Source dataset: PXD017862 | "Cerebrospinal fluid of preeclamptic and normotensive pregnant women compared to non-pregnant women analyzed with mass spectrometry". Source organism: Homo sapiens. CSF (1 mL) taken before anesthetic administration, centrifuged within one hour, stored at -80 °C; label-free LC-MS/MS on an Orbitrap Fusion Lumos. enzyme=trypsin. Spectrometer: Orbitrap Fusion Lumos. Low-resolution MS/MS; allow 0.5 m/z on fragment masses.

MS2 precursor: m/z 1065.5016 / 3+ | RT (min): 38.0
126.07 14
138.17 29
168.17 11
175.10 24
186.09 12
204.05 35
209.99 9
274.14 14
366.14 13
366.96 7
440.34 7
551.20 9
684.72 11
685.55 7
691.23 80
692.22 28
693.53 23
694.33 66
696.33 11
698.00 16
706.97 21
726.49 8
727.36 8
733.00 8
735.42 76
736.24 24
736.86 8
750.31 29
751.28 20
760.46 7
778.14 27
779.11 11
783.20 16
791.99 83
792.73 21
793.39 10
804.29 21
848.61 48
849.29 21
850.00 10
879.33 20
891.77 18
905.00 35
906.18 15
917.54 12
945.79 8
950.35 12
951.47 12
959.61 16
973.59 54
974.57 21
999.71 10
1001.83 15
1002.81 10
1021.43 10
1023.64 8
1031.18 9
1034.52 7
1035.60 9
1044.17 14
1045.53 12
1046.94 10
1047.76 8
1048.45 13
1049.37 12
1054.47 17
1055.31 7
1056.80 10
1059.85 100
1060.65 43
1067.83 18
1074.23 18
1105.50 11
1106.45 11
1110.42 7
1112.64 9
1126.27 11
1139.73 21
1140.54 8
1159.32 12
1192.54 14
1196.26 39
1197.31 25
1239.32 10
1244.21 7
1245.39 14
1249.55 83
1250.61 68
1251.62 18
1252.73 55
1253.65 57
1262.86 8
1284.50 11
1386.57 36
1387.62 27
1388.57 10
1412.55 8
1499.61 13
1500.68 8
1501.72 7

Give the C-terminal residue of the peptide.
Arginine [R].

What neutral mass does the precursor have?
3193.483 Da; that is (m/z − 1.00728) times 3.

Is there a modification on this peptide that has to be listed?
Yes. Mods: carbamidomethylation on C9 and carbamidomethylation on C25.

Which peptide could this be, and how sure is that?
RHQEAQEAC(+57.02)SSQGLILHGSGMLLPC(+57.02)GSDR
Confidence: 99%

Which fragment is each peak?
175.10 y1 +R, 691.23 y6, 804.29 y7 +L, 917.54 y8 +L, 1048.45 y9 +M, 1105.50 y10 +G, 1192.54 y11 +S, 1249.55 y12 +G, 1386.57 y13 +H, 1499.61 y14 +L, 891.77 y17(2+) +GLI, 999.71 y19(2+) +SQ, 551.20 b4, 879.33 b7 +AQE, 440.34 b7(2+), 950.35 b8 +A, 1110.42 b9 +C(+57.02), 1284.50 b11 +SS, 1412.55 b12 +Q, 706.97 b12(2+), 735.42 b13(2+) +G, 791.99 b14(2+) +L, 848.61 b15(2+) +I, 905.00 b16(2+) +L, 973.59 b17(2+) +H, 1045.53 b19(2+) +GS, 1074.23 b20(2+) +G, 1139.73 b21(2+) +M, 1196.26 b22(2+) +L, 1252.73 b23(2+) +L, 750.31 b6 or y14(2+), 1059.85 prec-H2O(3+), 692.22 y6+i, 1250.61 y12+i, 1387.62 y13+i, 1500.68 y14+i

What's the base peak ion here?
The m/z 1059.85 peak is prec-H2O(3+), meaning the whole peptide after loss of water.

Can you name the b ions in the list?
b4, b7, b8, b9, b11, b12, b13, b14, b15, b16, b17, b19, b20, b21, b22 and b23.